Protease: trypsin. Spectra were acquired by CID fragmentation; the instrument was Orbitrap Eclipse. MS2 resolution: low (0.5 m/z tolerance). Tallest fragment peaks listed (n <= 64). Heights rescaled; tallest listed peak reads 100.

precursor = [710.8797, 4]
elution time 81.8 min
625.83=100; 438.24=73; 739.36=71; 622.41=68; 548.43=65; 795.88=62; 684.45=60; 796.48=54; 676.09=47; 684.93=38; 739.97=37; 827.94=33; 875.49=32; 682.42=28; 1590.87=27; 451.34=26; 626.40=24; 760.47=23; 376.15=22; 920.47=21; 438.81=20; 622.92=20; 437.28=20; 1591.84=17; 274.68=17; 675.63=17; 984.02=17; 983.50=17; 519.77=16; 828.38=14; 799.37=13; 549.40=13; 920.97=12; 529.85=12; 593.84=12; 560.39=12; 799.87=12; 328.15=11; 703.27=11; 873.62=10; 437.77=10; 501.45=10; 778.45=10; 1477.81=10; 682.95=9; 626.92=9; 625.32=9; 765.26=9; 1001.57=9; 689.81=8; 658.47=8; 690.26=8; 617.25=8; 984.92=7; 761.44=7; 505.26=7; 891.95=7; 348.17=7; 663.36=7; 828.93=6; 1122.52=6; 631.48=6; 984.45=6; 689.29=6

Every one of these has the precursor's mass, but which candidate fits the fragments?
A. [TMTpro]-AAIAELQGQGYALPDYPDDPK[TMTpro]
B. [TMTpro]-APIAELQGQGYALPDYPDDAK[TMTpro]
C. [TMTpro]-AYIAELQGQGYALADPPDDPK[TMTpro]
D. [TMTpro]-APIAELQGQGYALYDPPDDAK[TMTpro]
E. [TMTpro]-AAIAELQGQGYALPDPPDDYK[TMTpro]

Answer: A

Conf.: 0.99
Peak assignments: [(274.68, "y2++"), (348.17, "a1"), (376.15, "b1"), (437.28, "b6++"), (438.24, "y5++"), (451.34, "y1"), (501.45, "b7++"), (519.77, "y6++"), (529.85, "b8++"), (548.43, "y2"), (549.40, "y2 M+1"), (560.39, "b3"), (593.84, "b9++"), (622.41, "b10++"), (625.83, "y8++"), (631.48, "b4"), (663.36, "y3"), (682.42, "y9++"), (739.36, "b12++"), (760.47, "b5"), (778.45, "y4"), (795.88, "b13++"), (799.37, "y11++"), (827.94, "y12++"), (873.62, "b6"), (875.49, "y5"), (891.95, "y13++"), (920.47, "y14++"), (983.50, "b16++ or b7-H2O"), (1001.57, "b7"), (1477.81, "b12"), (1590.87, "b13"), (1591.84, "b13 M+1")]